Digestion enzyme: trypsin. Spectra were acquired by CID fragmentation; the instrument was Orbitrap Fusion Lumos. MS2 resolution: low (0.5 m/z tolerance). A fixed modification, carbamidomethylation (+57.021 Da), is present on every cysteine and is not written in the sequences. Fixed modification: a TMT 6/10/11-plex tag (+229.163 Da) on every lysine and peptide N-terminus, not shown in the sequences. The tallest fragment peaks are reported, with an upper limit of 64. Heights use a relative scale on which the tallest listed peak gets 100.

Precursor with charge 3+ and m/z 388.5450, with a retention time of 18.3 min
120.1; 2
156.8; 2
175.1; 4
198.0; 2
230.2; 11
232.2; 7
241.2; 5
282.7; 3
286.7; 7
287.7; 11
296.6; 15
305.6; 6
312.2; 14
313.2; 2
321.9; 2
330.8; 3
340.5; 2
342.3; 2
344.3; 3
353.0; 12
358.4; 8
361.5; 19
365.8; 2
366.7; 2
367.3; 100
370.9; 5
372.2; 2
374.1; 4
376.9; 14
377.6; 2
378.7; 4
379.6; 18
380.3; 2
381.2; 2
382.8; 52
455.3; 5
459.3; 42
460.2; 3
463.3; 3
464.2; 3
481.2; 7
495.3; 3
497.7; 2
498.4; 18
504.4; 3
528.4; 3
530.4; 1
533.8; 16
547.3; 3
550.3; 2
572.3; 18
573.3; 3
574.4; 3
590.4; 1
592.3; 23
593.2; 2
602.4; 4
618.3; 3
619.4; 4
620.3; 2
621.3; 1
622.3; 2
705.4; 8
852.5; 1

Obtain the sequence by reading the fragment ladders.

Precursor at m/z 388.5450 and 3+, hence neutral mass 1162.613 Da.

Starting from water plus a proton (19.018), the y series reads from the C-terminus:
y1 175.1: +156.1 = R
y2 312.2: +137.1 = H
y3 459.3: +147.1 = F
y4 572.3: +113.0 = L/I
Mass difference, last y ion to MH+: 591.3 = a gap (residues unknown)

b fragments, read from the N-terminus, starting with one proton (1.007):
b2 464.2: +463.2 = a gap that fits A + Y, or F + S, or H + P, or M(+15.99) + S, after taking off the terminal +229.16 (order open)
b3 592.3: +128.1 = Q
b4 705.4: +113.1 = L/I
b5 852.5: +147.1 = F
Delta (MH+ - H2O - last b): 293.1 = a gap that fits H + R (order open)

These singly charged ions give only part of the sequence: {463.2}QLFHR. Mass does not tell L from I, so L stands for either.

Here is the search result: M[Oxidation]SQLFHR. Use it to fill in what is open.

- [TMT6plex]-M[Oxidation]S: calculated 463.230, observed 463.2
Peptide mass: 1162.612 Da (calculated).

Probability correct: 99%
Matched peaks: 175.1 y1 | 312.2 y2 | 459.3 y3 | 230.2 y3^2+ | 572.3 y4 | 286.7 y4^2+ | 464.2 b2 | 592.3 b3 | 296.6 b3^2+ | 705.4 b4 | 353.0 b4^2+ | 852.5 b5 | 495.3 b6^2+ | 382.8 prec-H2O^3+ | 120.1 imm(F) | 460.2 y3 13C | 573.3 y4 13C | 593.2 b3 13C